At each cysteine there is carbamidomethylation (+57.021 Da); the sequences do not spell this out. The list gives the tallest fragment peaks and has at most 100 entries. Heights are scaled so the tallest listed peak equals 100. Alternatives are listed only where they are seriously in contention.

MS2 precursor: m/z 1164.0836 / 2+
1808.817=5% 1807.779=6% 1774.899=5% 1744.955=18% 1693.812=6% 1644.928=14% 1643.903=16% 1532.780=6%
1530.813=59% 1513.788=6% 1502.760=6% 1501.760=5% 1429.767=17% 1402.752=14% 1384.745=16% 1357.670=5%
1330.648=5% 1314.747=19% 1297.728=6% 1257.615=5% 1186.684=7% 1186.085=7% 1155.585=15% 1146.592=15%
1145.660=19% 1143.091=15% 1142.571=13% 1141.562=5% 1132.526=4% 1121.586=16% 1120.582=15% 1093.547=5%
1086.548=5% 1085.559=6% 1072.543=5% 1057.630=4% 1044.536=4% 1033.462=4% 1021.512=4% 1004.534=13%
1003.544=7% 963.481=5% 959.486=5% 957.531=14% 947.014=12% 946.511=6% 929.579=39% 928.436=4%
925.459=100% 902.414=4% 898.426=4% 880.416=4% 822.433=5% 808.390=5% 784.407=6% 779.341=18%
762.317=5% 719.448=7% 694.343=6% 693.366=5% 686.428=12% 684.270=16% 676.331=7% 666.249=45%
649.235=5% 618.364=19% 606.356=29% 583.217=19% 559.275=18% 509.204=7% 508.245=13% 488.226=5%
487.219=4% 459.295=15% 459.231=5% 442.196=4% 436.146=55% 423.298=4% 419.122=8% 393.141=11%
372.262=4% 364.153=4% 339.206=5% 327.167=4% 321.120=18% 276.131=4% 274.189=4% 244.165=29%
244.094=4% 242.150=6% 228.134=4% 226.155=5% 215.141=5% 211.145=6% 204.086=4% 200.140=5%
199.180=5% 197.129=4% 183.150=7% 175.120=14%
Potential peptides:
#1 [Carbamyl]-NYDFTITDQEQPLLFSKPK 0.90
Modifications: carbamylation on the N-terminus
Theoretical neutral mass: 2326.1481 Da
Share of listed intensity explained: 48%
Cleavages seen: 16 of 18
Peaks accounted for: [(183.150, "internal-PL-CO"), (197.129, "internal-TI-H2O"), (211.145, "internal-PL"), (215.141, "internal-TI"), (226.155, "y2-H2O"), (244.094, "internal-DQ"), (244.165, "y2"), (321.120, "b2"), (339.206, "internal-QPL"), (364.153, "internal-DFT"), (372.262, "y3"), (419.122, "b3-NH3"), (436.146, "b3"), (459.295, "y4"), (583.217, "b4"), (606.356, "y5"), (666.249, "b5-H2O"), (684.270, "b5"), (686.428, "internal-PLLFSK"), (719.448, "y6"), (779.341, "b6-H2O"), (929.579, "y8"), (946.511, "y16(2+)"), (947.014, "y16(2+)+i"), (1057.630, "y9"), (1085.559, "y18(2+)"), (1155.585, "precursor-NH3(2+)"), (1186.684, "y10"), (1297.728, "y11-NH3"), (1314.747, "y11"), (1429.767, "y12"), (1513.788, "y13-NH3"), (1530.813, "y13"), (1643.903, "y14"), (1744.955, "y15")]

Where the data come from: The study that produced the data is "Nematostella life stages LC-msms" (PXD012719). Sample origin: Nematostella vectensis. Protease: trypsin. Spectra were recorded on Q Exactive using HCD fragmentation.